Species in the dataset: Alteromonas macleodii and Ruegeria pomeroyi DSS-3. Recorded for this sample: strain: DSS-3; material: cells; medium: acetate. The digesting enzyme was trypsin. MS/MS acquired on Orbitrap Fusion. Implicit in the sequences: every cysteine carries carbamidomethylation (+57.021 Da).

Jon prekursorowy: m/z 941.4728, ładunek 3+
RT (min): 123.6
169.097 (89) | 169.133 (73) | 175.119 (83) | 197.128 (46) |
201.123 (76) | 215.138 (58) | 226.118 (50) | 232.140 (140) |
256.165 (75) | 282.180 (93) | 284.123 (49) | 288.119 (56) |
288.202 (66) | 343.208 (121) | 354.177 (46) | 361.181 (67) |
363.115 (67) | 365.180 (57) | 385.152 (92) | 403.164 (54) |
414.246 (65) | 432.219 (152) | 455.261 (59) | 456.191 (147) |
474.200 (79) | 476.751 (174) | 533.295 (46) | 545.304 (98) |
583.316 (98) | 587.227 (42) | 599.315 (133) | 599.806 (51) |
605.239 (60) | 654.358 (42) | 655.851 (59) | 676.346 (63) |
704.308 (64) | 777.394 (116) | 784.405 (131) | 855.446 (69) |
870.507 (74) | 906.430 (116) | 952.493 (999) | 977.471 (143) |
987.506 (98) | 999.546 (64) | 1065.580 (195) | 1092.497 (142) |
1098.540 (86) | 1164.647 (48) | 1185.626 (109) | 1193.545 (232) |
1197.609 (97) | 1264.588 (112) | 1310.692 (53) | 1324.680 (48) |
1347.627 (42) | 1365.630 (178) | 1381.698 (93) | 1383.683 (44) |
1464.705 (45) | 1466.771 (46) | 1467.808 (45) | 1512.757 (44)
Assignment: AALAGAGAATVDEVLMGCVLPAGQGQAPAR (90%)
Mods: only the fixed ones | Calculated monoisotopic mass: 2821.4215 Da | Mass error: -8.8 ppm | Backbone bonds with an ion: 17 of 29 | Protein: Acetyl-CoA C-acetyltransferase (SPO3408, Q5LN04) | Residues: 36-65 | Species: Ruegeria pomeroyi | Observed mass: 2821.397 Da
What each peak is:
  952.493 y10
  1065.580 y11
  476.751 y10(2+)
  784.405 y8
  343.208 y3
  583.316 b8
  1197.609 b14
  1381.698 y14
  282.180 int LPA
  169.097 int PA
  1098.540 b13
  175.119 y1
  201.123 int TV
  256.165 b3
  855.446 y9
  414.246 y4
  455.261 b6
  1310.692 b15
  226.118 int PAG
  1164.647 y12
  1324.680 y13
  354.177 int PAGQ
  533.295 y11(2+)
  654.358 b9
Probable co-eluting peptide: EICAMVDGPVSAEVTATDAETMIAEGR, charge 3, m/z 941.76; its peaks: y2 232.140, y3 361.181, b3 403.164, y4 432.219, b4 474.200, y5 545.304, b5 605.239, y6 676.346, b6 704.308, y7 777.394, y8 906.430, y9 977.471, y10 1092.497, y11 1193.545, y12 1264.588, y13 1365.630, y14 1464.705